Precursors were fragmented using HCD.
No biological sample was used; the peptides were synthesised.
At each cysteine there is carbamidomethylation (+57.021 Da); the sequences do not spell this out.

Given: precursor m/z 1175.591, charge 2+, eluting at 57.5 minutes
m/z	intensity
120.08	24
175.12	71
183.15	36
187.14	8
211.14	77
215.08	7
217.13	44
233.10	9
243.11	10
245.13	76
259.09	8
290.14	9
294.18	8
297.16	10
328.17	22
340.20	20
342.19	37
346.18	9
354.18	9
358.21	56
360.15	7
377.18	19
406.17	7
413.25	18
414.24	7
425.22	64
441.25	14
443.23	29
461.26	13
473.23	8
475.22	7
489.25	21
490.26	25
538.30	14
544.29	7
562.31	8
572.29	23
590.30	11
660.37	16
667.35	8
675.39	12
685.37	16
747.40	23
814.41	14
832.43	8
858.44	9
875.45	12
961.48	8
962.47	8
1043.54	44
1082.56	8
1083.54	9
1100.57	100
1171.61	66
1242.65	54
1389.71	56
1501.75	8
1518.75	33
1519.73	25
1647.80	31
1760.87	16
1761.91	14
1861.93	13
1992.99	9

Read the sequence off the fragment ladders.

Charge 2+ and m/z 1175.591 put the neutral mass of the precursor at 2349.167 Da.

From the C-terminus, the y series, with water plus one proton (19.018) as its origin:
y1 175.12: +156.10 = R
y2 290.14: +115.02 = D
y3 377.18: +87.04 = S
y4 490.26: +113.08 = L/I
y6 660.37: +170.11 = tentatively A + V, or G + L/I, order unknown
y7 747.40: +87.03 = S
y8 875.45: +128.05 = Q
y10 1043.54: +168.09 = tentatively A + P, order unknown
y11 1100.57: +57.03 = G
y12 1171.61: +71.04 = A
y13 1242.65: +71.04 = A
y14 1389.71: +147.06 = F
y15 1518.75: +129.04 = E
y16 1647.80: +129.05 = E
y17 1760.87: +113.07 = L/I
y18 1861.93: +101.06 = T
y19 1992.99: +131.06 = M
MH+ exceeds the last y ion by 357.18, corresponding to unidentified residues

Beginning at a proton (1.007), read the b ions from the N-terminus:
b2 245.13: +244.12 = tentatively F + P, or L/I + M, order unknown
b3 358.21: +113.08 = L/I
b4 489.25: +131.04 = M
b5 590.30: +101.05 = T
b7 832.43: +242.13 = tentatively E + L/I, or K + N, order unknown
b8 961.48: +129.05 = E

Putting the steps together: [244.12 Da]LMTLEEFAAG[168.09 Da]QS[170.11 Da]LSDR. This is not a full sequence. L = Leu or Ile.

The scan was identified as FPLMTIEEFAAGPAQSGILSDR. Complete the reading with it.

244.12 = FP (calculated 244.121)
168.09 = PA (calculated 168.090)
170.11 = GI (calculated 170.106)
Whole peptide: calculated 2349.167 Da, measured 2349.167.

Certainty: 99%
Interpreted peaks:
- imm(F), 120.08
- y1, 175.12
- internal PL-CO, 183.15
- internal PL, 211.14
- internal MT-H2O, 215.08
- a2, 217.13
- internal MT, 233.10
- b2, 245.13
- internal EE, 259.09
- y2, 290.14
- internal PAQ, 297.16
- internal LMT-H2O, 328.17
- b3-H2O, 340.20
- internal PLM, 342.19
- internal LMT, 346.18
- internal GPAQ, 354.18
- b3, 358.21
- y3-NH3, 360.15
- y3, 377.18
- internal PLMT, 443.23
- a4, 461.26
- y4-NH3, 473.23
- internal MTIE, 475.22
- b4, 489.25
- y4, 490.26
- a5, 562.31
- b5-H2O, 572.29
- b5, 590.30
- y6, 660.37
- b6-H2O, 685.37
- y7, 747.40
- b7-H2O, 814.41
- b7, 832.43
- y8-NH3, 858.44
- y8, 875.45
- b8, 961.48
- y10, 1043.54
- y11-H2O, 1082.56
- y11-NH3, 1083.54
- y11, 1100.57
- y12, 1171.61
- y13, 1242.65
- y14, 1389.71
- y15-NH3, 1501.75
- y15, 1518.75
- y16, 1647.80
- y17, 1760.87
- y18, 1861.93
- y19, 1992.99